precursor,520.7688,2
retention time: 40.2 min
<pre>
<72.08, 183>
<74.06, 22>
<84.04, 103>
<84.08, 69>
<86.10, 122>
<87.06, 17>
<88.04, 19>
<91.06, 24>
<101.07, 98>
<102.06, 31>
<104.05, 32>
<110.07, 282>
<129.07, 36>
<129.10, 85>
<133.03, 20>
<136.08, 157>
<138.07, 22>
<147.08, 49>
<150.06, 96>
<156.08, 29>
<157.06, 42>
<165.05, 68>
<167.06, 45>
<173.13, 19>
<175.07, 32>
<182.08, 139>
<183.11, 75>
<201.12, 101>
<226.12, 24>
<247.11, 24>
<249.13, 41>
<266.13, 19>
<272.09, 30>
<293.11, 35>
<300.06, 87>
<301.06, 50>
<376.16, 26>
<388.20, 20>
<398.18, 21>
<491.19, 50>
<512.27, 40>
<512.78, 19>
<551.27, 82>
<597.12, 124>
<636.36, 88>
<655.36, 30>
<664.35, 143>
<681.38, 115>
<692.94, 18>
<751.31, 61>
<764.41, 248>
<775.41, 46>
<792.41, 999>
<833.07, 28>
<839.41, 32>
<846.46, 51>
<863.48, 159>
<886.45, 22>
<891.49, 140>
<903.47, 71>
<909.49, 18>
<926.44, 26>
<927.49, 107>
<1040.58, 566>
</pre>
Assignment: HQREIQVM
Est. probability: 99%
Chemical formula: C43H73N15O13S
Precursor mass error: -0.2 ppm
Matched intensity: 53%
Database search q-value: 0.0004
Residues whose order the peaks leave open: R3-E4
Peak assignments:
<pre>
<72.08, 183> <imm. V>
<74.06, 22> <none>
<84.04, 103> <imm. E-H2O>
<84.08, 69> <none>
<86.10, 122> <imm. L/I>
<87.06, 17> <none>
<88.04, 19> <none>
<91.06, 24> <none>
<101.07, 98> <imm. Q>
<102.06, 31> <imm. E>
<104.05, 32> <imm. M>
<110.07, 282> <imm. H>
<129.07, 36> <none>
<129.10, 85> <none>
<133.03, 20> <none>
<136.08, 157> <none>
<138.07, 22> <none>
<147.08, 49> <none>
<150.06, 96> <y1>
<156.08, 29> <none>
<157.06, 42> <none>
<165.05, 68> <none>
<167.06, 45> <none>
<173.13, 19> <none>
<175.07, 32> <none>
<182.08, 139> <none>
<183.11, 75> <none>
<201.12, 101> <none>
<226.12, 24> <none>
<247.11, 24> <none>
<249.13, 41> <y2>
<266.13, 19> <b2>
<272.09, 30> <none>
<293.11, 35> <none>
<300.06, 87> <none>
<301.06, 50> <none>
<376.16, 26> <none>
<388.20, 20> <b6-NH3++>
<398.18, 21> <none>
<491.19, 50> <none>
<512.27, 40> <none>
<512.78, 19> <none>
<551.27, 82> <b4>
<597.12, 124> <none>
<636.36, 88> <a5>
<655.36, 30> <none>
<664.35, 143> <b5>
<681.38, 115> <none>
<692.94, 18> <none>
<751.31, 61> <none>
<764.41, 248> <a6>
<775.41, 46> <y6>
<792.41, 999> <b6>
<833.07, 28> <none>
<839.41, 32> <none>
<846.46, 51> <none>
<863.48, 159> <a7>
<886.45, 22> <y7-NH3>
<891.49, 140> <b7>
<903.47, 71> <y7>
<909.49, 18> <none>
<926.44, 26> <none>
<927.49, 107> <none>
<1040.58, 566> <none>
</pre>

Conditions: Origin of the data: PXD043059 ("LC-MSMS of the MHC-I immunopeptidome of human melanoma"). Derived from Homo sapiens. Sample details: extract: MHC class I immunoprecipitated peptides. Digestion protocol: none (no protease). Analysis was carried out on orbitrap.